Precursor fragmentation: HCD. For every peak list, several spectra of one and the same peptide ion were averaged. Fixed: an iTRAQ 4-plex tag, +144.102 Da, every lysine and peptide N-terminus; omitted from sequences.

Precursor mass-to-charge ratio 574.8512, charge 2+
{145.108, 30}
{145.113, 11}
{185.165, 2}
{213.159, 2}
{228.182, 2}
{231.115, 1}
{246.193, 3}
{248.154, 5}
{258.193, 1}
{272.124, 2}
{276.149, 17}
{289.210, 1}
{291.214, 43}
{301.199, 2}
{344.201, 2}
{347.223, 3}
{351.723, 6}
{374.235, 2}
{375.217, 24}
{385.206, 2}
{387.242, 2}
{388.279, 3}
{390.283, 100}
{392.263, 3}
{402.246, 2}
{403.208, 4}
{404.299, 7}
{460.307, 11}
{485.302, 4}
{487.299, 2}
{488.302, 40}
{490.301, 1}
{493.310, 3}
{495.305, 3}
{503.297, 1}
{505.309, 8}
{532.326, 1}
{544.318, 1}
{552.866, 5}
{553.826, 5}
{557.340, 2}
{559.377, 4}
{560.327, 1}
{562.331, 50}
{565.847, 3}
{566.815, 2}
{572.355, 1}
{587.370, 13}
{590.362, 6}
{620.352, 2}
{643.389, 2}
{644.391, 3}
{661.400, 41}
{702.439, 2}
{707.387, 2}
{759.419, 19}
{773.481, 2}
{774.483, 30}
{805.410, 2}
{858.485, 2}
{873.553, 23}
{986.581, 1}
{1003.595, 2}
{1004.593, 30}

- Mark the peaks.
  390.28	y2
562.33	y4
291.21	y1
661.40	y5
488.30	b3
774.48	y6
145.11	intact tag
375.22	b2
873.55	y7
759.42	b6
276.15	b1
587.37	b4
460.31	a3
505.31	y3
248.15	a1
559.38	a4
565.85	prec-H2O++
347.22	a2
644.39	b5
487.30	y3-H2O
643.39	y5-H2O
385.21	int. LVGD
858.49	b7
185.17	int. VL-CO
272.12	int. VGD
213.16	int. VL
544.32	y4-H2O

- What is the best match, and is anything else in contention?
  - MVLVGDVK (prob. 99%)

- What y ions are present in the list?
  y1, y2, y3, y4, y5, y6 and y7.